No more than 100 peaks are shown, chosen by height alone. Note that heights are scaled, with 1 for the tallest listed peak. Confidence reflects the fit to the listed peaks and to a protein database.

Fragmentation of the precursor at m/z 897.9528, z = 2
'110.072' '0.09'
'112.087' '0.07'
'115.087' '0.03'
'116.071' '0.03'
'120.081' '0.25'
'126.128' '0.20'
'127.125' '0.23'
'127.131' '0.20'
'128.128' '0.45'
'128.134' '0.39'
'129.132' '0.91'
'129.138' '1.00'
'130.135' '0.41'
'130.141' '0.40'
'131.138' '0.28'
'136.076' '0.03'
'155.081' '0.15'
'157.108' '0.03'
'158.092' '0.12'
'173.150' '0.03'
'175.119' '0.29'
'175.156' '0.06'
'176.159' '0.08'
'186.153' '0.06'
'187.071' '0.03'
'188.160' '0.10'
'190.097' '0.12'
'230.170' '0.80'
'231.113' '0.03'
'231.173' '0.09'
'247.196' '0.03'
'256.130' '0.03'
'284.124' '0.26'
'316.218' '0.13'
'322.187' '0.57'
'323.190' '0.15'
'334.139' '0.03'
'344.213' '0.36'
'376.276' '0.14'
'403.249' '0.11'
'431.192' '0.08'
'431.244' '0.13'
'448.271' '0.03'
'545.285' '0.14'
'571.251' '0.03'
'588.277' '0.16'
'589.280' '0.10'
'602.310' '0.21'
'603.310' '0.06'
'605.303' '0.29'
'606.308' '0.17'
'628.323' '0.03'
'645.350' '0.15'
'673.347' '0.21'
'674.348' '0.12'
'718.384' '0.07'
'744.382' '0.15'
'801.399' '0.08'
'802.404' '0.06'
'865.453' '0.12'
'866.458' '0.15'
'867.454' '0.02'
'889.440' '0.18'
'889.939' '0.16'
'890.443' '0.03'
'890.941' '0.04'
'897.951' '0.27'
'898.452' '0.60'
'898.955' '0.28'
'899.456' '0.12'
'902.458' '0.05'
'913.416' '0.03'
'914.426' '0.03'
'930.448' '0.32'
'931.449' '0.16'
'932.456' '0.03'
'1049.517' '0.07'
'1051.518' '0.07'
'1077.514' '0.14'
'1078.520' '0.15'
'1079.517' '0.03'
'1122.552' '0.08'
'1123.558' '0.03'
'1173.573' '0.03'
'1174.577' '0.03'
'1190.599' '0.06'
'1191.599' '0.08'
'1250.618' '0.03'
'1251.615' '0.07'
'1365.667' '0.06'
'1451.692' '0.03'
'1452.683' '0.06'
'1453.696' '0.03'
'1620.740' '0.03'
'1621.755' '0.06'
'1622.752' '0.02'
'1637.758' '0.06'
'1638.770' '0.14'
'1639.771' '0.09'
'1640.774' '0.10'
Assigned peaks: y(1) 175.119; y(2) 322.187; y(5) 605.303; y(6) 718.384; y(7) 865.453; y(9) 1051.518; y(10) 1122.552; y(12) 1250.618; y(14) 1451.692; b(1) 344.213; b(2) 431.244; b(3) 545.285; b(4) 602.310; b(5) 673.347; b(6) 744.382; b(7) 801.399; b(8) 930.448; b(9) 1077.514; b(10) 1190.599; y(1)-H2O 157.108; y(1)-NH3 158.092; y(5)-NH3 588.277; b(8)-NH3 913.416; b(10)-NH3 1173.573; a(1) 316.218; a(2) 403.249; a(5) 645.350; a(8) 902.458; a(9) 1049.517; precursor-NH3²⁺ 889.440; precursor²⁺ 897.951; internal PG 155.081; internal GE 187.071; internal PGE 284.124; internal GEF 334.139; internal PGEF 431.192; R-NH3 immonium 112.087; F immonium 120.081; whole tag 230.170; tag reporter 126.128; tag reporter 127.125; tag reporter 127.131; tag reporter 128.128; tag reporter 128.134; tag reporter 129.132; tag reporter 129.138; tag reporter 130.135; tag reporter 130.141; tag reporter 131.138; whole tag+i 231.173; y(2)+i 323.190; y(5)-NH3+i 589.280; b(4)+i 603.310; y(5)+i 606.308; b(5)+i 674.348; b(7)+i 802.404; precursor-NH3²⁺+i 889.939; precursor-NH3²⁺+2i 890.443; precursor-NH3²⁺+3i 890.941; b(8)-NH3+i 914.426; b(8)+i 931.449; b(8)+2i 932.456; b(9)+i 1078.520; b(9)+2i 1079.517; y(10)+i 1123.558; b(10)-NH3+i 1174.577; b(10)+i 1191.599
Likeliest peptide: (+229.16)-NSNGAAGEFLPGEFR (very high, 99%)
Mods: a TMT 6/10/11-plex tag on the N-terminus
Elemental formula: C76[13C]4H120N21[15N]O25
Monoisotopic mass: 1793.8900 Da
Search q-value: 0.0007
Species: Mus musculus
Neutral mass: 1793.891 Da
Residues the ladder does not order: P11-E13

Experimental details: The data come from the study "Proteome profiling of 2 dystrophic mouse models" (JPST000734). Organism(s): Mus musculus. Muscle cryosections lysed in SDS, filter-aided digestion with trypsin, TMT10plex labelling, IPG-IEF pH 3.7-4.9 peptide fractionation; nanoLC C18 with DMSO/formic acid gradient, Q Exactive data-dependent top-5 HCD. Cleaved with trypsin. The fragmentation method was HCD, and the measurements were made on Q Exactive.